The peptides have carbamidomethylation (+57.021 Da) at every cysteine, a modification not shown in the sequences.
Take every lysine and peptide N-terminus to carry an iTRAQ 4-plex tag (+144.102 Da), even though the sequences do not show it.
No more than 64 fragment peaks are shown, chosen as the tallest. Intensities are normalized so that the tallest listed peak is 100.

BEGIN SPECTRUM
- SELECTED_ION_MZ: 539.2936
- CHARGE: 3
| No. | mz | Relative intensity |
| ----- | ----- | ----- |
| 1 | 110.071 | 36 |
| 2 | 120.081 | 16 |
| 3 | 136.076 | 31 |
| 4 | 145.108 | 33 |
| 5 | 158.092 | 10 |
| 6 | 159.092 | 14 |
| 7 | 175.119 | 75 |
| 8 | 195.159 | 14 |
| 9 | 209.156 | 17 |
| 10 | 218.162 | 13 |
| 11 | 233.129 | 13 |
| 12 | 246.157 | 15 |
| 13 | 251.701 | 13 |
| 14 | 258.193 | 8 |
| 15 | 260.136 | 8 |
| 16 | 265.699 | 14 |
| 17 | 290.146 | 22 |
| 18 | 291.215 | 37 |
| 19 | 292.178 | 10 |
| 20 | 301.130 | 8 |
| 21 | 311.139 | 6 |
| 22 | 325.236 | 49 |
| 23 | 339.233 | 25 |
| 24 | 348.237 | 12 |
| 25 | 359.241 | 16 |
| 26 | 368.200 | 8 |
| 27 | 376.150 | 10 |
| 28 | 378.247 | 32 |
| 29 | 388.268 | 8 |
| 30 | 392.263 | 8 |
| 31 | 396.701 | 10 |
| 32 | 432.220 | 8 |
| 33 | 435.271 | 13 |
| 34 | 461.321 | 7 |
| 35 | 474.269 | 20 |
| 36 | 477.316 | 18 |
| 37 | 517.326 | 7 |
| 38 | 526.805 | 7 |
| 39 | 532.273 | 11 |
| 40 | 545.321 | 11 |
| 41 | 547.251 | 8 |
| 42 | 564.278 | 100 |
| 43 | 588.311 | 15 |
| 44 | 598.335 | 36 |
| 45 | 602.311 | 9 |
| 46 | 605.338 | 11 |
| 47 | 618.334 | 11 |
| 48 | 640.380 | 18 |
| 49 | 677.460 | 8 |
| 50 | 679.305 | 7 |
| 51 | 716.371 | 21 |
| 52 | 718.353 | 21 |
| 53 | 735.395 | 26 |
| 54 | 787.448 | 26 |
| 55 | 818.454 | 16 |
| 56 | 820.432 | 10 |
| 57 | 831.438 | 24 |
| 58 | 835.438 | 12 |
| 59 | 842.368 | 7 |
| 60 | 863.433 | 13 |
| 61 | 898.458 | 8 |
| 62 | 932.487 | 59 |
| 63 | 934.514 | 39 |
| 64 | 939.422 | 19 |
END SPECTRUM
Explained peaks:
m/z 175.119: y1
m/z 564.278: y4
m/z 679.305: y5
m/z 842.368: y6
m/z 939.422: y7
m/z 209.156: b1++
m/z 265.699: b2++
m/z 677.460: b3
m/z 339.233: b3++
m/z 526.805: b6++
m/z 158.092: y1-NH3
m/z 547.251: y4-NH3
m/z 376.150: internal-PYD
m/z 120.081: imm. F
m/z 136.076: imm. Y
m/z 145.108: cleaved tag
Candidate sequences:
1. KLFPYDPYER (confidence 0.99)
Molecular formula: C72[13C]6H114N16[15N]2O19
Calculated mass: 1614.8650 Da
Precursor mass error: -3.7 ppm
Matched intensity: 32%
Cleavages seen: 7 of 9
Residues whose order the peaks leave open: P7-E9

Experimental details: Source species: Mus musculus. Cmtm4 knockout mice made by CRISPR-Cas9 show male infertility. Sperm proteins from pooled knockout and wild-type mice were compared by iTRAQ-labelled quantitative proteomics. Proteins were cut into peptides with trypsin. Data acquired on Q Exactive.